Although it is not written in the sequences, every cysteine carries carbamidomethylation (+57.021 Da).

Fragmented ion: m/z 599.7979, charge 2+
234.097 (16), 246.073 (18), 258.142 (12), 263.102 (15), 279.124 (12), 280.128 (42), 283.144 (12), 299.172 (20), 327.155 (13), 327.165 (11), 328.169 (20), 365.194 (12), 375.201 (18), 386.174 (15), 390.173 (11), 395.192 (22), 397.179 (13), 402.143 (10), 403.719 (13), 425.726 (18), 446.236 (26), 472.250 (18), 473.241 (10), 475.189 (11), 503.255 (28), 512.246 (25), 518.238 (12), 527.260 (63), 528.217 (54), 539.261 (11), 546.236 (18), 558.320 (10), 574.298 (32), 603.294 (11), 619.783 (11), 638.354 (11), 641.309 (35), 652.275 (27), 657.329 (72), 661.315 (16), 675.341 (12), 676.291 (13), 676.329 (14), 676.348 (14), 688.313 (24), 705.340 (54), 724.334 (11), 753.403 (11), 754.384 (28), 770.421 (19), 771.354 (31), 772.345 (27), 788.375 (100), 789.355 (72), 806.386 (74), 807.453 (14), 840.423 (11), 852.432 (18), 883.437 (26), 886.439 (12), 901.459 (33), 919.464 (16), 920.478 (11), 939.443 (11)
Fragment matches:
mz,ion
280.128,y2 +FN
375.201,b3 +FIN
446.236,b4 +A
503.255,b5 +G
574.298,b6 +A
705.340,b7 +M
806.386,b8 +T
919.464,b9 +I
263.102,y2-17
688.313,b7-17
788.375,b8-18
789.355,b8-17
901.459,b9-18
299.172,internal INA
Suggested sequence: FINAGAMTIFN [0.99]
Calculated mass: 1197.5852 Da | Mass error: -3.3 ppm | Cleavages seen: 7 of 10 | From protein: Multicopper oxidase PcoA (CCNA_01015, A0A0H3C598) | Residues: 265-275 | Taxon: Caulobacter vibrioides | Neutral mass: 1197.581 Da | Specificity: one end was not made by the enzyme

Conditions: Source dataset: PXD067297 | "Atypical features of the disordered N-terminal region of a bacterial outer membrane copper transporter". The sample material stems from Caulobacter vibrioides NA1000. Cleavage enzyme: trypsin. The mass spectrometer was timsTOF Pro.